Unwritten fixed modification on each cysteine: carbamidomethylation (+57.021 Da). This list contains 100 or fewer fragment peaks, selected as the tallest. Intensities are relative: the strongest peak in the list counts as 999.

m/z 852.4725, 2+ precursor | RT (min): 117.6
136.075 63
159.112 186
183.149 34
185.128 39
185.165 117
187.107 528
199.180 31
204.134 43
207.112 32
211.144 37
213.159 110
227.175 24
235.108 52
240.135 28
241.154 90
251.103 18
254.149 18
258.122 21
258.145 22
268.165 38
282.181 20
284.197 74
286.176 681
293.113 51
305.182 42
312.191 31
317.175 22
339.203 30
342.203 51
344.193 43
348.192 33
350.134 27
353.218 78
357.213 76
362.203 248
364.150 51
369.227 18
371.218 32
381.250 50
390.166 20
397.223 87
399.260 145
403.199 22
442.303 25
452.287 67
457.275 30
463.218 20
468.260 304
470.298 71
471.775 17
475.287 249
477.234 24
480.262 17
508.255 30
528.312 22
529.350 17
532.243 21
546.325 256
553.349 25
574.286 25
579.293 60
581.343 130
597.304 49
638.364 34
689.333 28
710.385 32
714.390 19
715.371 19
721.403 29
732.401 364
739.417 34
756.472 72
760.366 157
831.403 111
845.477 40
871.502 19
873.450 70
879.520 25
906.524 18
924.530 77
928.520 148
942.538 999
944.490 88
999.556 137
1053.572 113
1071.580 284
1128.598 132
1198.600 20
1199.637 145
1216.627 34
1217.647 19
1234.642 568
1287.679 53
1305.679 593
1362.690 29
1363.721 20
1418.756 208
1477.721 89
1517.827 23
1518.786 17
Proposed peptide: SVVIAYEPIWAIGTGK (prob. 0.99)
Modifications: none
Formula: C81H126N18O22
Error: +0.6 ppm
Explained intensity: 76%
Bond coverage: 12 of 15
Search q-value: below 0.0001
Neutral mass: 1702.930 Da
Fragment matches: 204.134 -> y2, 305.182 -> y3, 362.203 -> y4, 475.287 -> y5, 546.325 -> y6, 732.401 -> y7, 942.538 -> y9, 471.775 -> y9(2+), 1071.580 -> y10, 1234.642 -> y11, 1305.679 -> y12, 1418.756 -> y13, 1517.827 -> y14, 187.107 -> b2, 286.176 -> b3, 399.260 -> b4, 470.298 -> b5, 344.193 -> y4-H2O, 457.275 -> y5-H2O, 528.312 -> y6-H2O, 714.390 -> y7-H2O, 715.371 -> y7-NH3, 924.530 -> y9-H2O, 1053.572 -> y10-H2O, 1216.627 -> y11-H2O, 1287.679 -> y12-H2O, 268.165 -> b3-H2O, 381.250 -> b4-H2O, 452.287 -> b5-H2O, 159.112 -> a2, 442.303 -> a5, 183.149 -> int PI-CO, 185.128 -> int IA, 185.165 -> int VI-CO, 207.112 -> int AY-CO, 211.144 -> int PI, 213.159 -> int VI, 235.108 -> int AY, 258.122 -> int WA, 284.197 -> int VIA, 293.113 -> int YE, 348.192 -> int IAY, 364.150 -> int AYE, 390.166 -> int YEP, 397.223 -> int PIW, 468.260 -> int PIWA, 477.234 -> int IAYE, 581.343 -> int PIWAI, 638.364 -> int PIWAIG, 136.075 -> imm Y
Likely co-fragmented peptide: LLDYAEAGDNIGALLR [z=2] - 227.175 -> b2, 342.203 -> b3, 756.472 -> y7, 871.502 -> y8, 928.520 -> y9, 999.556 -> y10, 1128.598 -> y11, 1199.637 -> y12, 1362.690 -> y13, 1477.721 -> y14

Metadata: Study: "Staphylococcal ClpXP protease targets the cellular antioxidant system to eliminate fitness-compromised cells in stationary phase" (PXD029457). Source species: Staphylococcus aureus. Protein digestion was performed with trypsin. The spectra were recorded on Orbitrap Fusion Lumos.